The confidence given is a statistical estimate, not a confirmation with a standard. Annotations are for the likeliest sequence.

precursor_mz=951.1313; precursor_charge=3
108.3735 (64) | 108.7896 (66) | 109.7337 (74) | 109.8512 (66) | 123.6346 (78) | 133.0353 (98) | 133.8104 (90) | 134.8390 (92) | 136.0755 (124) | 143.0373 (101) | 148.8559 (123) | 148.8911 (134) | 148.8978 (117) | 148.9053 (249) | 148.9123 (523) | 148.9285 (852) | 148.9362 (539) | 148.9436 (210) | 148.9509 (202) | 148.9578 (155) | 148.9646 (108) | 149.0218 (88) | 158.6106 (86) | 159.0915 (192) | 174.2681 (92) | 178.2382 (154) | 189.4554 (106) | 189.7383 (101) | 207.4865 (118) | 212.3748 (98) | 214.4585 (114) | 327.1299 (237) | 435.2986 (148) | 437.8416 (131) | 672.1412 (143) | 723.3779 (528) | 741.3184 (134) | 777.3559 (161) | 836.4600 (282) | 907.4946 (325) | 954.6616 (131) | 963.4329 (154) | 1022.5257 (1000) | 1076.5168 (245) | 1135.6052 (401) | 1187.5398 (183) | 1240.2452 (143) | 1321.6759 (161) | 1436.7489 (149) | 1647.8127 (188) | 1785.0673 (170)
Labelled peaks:
723.3779  y6
836.4600  y7
907.4946  y8
1022.5257  y9
1135.6052  y10
1321.6759  y11
1647.8127  y14
777.3559  b7
963.4329  b8
1076.5168  b9
1187.5398  b10-NH3
327.1299  internal PDN
741.3184  internal PDNWLD
136.0755  immonium Y
159.0915  immonium W
ID: GKDGQQYWLQPDNWLDAIYSNALR (0.45); GKDGQQYWLQPDNWIDAIYSNALR (0.45)
These differ only by I and L, which have the same mass.
Neutral mass: 2850.372 Da

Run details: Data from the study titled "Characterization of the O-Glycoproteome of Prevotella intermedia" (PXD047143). The sample is from Prevotella intermedia ATCC 25611 = DSM 20706. Experimental condition: strain: ATCC 25611. For digestion, trypsin was used. The measurements were made on Orbitrap Fusion Lumos.